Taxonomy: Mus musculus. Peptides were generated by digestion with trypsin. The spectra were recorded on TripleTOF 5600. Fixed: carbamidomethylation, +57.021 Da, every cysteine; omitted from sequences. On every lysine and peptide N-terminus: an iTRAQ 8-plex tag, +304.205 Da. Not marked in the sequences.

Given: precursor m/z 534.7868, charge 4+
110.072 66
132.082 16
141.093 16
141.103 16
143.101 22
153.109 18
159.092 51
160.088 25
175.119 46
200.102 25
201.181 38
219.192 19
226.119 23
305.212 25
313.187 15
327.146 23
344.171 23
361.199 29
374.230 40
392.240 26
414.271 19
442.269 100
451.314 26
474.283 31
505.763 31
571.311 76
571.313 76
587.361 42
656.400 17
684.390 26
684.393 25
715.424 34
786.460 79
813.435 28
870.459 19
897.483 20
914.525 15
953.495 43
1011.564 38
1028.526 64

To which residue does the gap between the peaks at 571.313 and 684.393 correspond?
Taking the difference yields 113.080, in agreement with leucine or isoleucine (L/I), residue mass 113.084.

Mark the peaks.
[(175.12, "y1 +R"), (361.20, "y2 +W"), (474.28, "y3 +L"), (587.36, "y4 +L"), (715.42, "y5 +Q"), (786.46, "y6 +A"), (914.53, "y7 +Q"), (1011.56, "y8 +P"), (442.27, "b1 +H"), (571.31, "b2 +E"), (684.39, "b3 +I"), (813.44, "b4 +E"), (870.46, "b5 +G"), (1028.53, "b7 +TG"), (344.17, "y2-NH3"), (897.48, "y7-NH3"), (953.50, "b6-H2O"), (505.76, "b7-H2O++"), (414.27, "a1"), (656.40, "a3"), (200.10, "int. QA"), (226.12, "int. PQ"), (313.19, "int. AQL"), (110.07, "imm(H)"), (159.09, "imm(W)"), (305.21, "whole tag")]

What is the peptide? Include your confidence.
HEIEGTGPPQAQLLWR (prob. 0.90)